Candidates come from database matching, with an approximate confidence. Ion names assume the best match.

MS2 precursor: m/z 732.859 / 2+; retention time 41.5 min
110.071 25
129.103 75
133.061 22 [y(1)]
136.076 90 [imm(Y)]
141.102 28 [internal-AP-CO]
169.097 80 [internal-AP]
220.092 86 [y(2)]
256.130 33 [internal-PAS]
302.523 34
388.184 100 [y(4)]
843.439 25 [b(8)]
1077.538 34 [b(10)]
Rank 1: AGFKPDVQYAPASN
Posterior probability: 90%
Molecular formula: C66H97N17O21 | Theoretical neutral mass: 1463.7045 Da | Intensity explained: 79% | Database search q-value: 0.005 | Protein match: Sugar ABC transporter substrate-binding protein (xylF, A0A4Y4BA09) | Location: 73-86 | Precursor neutral mass: 1463.703 Da | Peptide ends: one end was not made by the enzyme | Order taken from the database: A1-Q8, Y9-A10, P11-A12

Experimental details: The sample originates from Microbacterium sp. Sample conditions: strain: HG3. The sample was digested using trypsin. The instrument used was Q Exactive HF.